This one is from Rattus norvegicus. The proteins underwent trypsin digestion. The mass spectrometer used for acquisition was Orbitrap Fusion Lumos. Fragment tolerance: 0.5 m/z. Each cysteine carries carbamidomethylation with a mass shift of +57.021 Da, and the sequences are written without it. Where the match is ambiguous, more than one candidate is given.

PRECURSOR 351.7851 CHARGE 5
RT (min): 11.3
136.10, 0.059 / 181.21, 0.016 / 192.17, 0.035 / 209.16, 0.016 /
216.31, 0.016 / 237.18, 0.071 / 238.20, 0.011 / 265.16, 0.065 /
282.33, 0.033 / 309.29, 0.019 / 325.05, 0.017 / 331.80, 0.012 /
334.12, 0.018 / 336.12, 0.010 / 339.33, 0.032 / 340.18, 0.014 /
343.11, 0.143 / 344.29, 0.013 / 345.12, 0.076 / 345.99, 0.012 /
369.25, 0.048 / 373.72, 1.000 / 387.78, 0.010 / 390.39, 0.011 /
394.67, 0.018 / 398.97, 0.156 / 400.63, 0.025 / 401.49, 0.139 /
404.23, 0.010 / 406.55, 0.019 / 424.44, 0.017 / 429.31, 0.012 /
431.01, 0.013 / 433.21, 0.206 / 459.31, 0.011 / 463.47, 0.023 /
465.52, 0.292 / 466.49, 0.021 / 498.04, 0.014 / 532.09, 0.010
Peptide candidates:
#1 YTPPPHHLGKEEPRP (0.99)
Modified residues: none | Molecular formula: C80H119N23O22 | Precursor mass error: -0.5 ppm | Bonds covered: 4 of 14 | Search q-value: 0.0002 | Neutral mass: 1753.889 Da | Stretches of unproven order: Y1-T2, P5-E12, P13-P15
Fragment ions: 465.52 y12+++ | 433.21 y11+++ | 237.18 a2 | 265.16 b2 | 369.25 y3